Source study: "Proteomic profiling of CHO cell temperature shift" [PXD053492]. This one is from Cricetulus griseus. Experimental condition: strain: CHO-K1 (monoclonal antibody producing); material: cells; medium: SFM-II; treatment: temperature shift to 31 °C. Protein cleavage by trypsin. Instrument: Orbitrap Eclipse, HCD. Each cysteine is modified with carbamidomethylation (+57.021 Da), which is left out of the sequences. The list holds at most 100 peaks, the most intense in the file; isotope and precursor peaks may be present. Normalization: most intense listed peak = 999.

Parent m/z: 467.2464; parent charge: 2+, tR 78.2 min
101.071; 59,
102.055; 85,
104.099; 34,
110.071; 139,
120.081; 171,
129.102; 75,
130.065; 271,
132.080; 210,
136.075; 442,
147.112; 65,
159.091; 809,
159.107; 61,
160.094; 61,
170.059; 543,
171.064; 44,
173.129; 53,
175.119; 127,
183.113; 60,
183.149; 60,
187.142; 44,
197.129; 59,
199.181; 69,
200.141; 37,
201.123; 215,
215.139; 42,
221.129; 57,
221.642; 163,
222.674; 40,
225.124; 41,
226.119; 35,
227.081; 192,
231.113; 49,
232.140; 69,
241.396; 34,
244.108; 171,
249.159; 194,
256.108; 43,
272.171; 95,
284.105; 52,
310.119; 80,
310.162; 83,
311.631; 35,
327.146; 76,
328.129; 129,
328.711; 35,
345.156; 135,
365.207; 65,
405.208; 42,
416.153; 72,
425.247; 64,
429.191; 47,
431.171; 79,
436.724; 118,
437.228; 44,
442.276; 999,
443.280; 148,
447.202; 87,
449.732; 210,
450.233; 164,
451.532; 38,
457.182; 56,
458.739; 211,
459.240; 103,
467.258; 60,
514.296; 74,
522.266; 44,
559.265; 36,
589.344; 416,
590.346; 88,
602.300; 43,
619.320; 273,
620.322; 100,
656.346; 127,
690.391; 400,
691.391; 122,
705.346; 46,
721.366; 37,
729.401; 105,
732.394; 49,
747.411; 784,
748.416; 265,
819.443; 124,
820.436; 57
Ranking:
- WGTFPIGR (0.90)
Theoretical neutral mass: 932.4868 Da | Matched intensity: 49% | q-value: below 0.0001
Explained peaks: y1+ (175.119); y2+ (232.140); y4+ (442.276); y4++ (221.642); y5+ (589.344); y6+ (690.391); y7+ (747.411); b2+ (244.108); b3+ (345.156); y4-NH3+ (425.247); y7-H2O+ (729.401); y7-H2O++ (365.207); b3-H2O+ (327.146); precursor-NH3++ (458.739); immonium F (120.081); immonium W (159.091); immonium W isotope (160.094); y4+ isotope (443.280); precursor-NH3++ isotope (459.240); y5+ isotope (590.346); y6+ isotope (691.391); y7+ isotope (748.416)